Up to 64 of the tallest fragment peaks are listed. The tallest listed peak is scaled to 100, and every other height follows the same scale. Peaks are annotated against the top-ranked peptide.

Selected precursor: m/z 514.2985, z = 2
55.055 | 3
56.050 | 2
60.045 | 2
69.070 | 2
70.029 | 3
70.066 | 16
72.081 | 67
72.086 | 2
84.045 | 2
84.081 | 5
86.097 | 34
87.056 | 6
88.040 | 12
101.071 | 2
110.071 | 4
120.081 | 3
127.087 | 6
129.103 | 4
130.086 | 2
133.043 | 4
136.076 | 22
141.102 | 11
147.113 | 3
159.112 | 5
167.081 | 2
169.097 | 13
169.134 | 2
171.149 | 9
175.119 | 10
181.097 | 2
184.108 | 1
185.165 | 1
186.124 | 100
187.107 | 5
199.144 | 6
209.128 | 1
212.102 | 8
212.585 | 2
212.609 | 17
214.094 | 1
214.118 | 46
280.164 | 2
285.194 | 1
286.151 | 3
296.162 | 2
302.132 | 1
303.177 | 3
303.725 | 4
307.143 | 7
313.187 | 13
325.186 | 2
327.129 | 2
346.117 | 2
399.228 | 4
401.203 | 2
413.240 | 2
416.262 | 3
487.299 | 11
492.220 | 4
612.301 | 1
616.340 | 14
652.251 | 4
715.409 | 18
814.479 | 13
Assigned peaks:
175.119 y1+
303.177 y2+
416.262 y3+
487.299 y4+
616.340 y5+
715.409 y6+
814.479 y7+
214.118 b2+
313.187 b3+
286.151 y2-NH3+
296.162 b3-NH3+
87.056 a1+
186.124 a2+
285.194 a3+
171.149 internal VV-CO
199.144 internal VV
413.240 internal VEAI
72.081 imm V
84.045 imm E-H2O
86.097 imm L/I
101.071 imm Q
Candidate sequences:
1. NVVVEAIQR [99%]
Modifications: none | Monoisotopic mass: 1026.5822 Da | Error: +0.2 ppm | Intensity explained: 64% | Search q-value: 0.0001 | Protein: Ribonuclease Y (rny, A0A3F3HFS2) | Residues: 190-198 | Neutral mass: 1026.582 Da

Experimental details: Sampled organism(s): Fructobacillus tropaeoli. Proteins were proteolysed with trypsin. Tandem mass spectra were obtained on Q Exactive HF by means of HCD fragmentation.